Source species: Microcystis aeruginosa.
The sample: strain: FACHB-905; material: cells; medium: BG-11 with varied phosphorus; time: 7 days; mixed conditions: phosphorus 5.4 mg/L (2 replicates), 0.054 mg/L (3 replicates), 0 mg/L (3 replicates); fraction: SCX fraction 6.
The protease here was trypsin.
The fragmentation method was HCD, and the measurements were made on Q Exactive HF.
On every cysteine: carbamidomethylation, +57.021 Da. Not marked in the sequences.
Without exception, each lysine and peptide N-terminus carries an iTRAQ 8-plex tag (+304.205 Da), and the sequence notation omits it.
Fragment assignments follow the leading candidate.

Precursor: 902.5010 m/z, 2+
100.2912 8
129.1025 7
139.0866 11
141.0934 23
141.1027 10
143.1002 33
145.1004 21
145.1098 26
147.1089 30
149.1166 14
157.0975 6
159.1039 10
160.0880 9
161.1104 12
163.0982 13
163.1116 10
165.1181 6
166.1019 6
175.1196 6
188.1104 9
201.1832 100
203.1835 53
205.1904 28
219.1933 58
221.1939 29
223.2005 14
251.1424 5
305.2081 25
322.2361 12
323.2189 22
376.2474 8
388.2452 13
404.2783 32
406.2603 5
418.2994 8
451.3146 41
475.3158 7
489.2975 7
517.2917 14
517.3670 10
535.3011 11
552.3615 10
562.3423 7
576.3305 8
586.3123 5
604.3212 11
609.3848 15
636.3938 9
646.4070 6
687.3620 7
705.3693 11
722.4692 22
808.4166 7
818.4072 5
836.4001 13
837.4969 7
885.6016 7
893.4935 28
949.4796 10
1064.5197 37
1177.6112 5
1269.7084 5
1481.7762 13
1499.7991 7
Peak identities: 451.3146 [y1] | 552.3615 [y2] | 609.3848 [y3] | 722.4692 [y4] | 837.4969 [y5] | 1269.7084 [y9] | 406.2603 [b1] | 535.3011 [b2] | 517.2917 [b2-H2O] | 604.3212 [b3-H2O] | 705.3693 [b4-H2O] | 836.4001 [b5-H2O] | 949.4796 [b6-H2O] | 1064.5197 [b7-H2O] | 1177.6112 [b8-H2O] | 893.4935 [prec-H2O(2+)]
Match: TESTMLDLGTK
ID confidence: firm, 99%
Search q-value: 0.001
From protein: Thioredoxin domain-containing protein (MAE_59730, B0JJ87)
Protein positions: 4-14
Species: Microcystis aeruginosa
Precursor neutral mass: 1802.987 Da